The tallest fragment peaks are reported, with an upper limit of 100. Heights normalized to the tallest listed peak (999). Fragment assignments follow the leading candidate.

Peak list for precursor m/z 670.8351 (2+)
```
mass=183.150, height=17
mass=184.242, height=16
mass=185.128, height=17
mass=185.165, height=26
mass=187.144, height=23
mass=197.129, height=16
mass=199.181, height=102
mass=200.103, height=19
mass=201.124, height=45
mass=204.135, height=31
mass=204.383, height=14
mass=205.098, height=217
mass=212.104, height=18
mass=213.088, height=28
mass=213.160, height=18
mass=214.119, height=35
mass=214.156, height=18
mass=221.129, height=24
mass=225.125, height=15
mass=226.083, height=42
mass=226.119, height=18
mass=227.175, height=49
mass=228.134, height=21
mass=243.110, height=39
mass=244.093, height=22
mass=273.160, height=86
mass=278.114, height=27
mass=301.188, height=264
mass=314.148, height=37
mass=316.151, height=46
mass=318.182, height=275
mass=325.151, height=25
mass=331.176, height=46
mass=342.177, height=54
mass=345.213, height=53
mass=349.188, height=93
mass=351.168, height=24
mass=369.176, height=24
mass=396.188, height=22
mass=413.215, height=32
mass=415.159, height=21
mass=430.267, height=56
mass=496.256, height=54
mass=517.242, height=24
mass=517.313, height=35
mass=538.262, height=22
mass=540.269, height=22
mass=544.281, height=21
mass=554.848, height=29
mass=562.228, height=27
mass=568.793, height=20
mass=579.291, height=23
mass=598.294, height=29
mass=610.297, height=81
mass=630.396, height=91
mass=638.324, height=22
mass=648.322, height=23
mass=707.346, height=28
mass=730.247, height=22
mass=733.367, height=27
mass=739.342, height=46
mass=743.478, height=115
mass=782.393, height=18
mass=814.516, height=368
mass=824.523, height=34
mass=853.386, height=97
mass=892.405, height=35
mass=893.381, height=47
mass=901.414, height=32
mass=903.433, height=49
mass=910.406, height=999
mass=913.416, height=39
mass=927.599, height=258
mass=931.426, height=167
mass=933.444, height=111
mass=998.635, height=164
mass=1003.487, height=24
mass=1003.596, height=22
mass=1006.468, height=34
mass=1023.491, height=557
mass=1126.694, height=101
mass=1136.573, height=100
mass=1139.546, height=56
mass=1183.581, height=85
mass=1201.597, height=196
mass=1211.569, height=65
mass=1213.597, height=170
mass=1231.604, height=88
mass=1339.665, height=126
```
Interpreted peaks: {"b2": 205.098, "b3": 318.182, "y2-18": 331.176, "y2": 349.188, "GNEN internal": 415.159, "y3": 496.256, "y9^2": 568.793, "y4": 610.297, "y5": 739.342, "y6": 853.386, "y7-18": 892.405, "y7-17": 893.381, "y7": 910.406, "y8-17": 1006.468, "y8": 1023.491, "y9": 1136.573}
Leading candidate: GFLLGNENFW(+15.99)K
Estimated probability: 75%
Lower-ranked matches: other [25%]
Neutral mass: 1339.656 Da

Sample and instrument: This sample is of Saccharomyces cerevisiae origin. enzyme=trypsin. Spectra were acquired on Orbitrap Fusion Lumos. Fragments with a clear isotope pattern were recalculated as singly charged ions.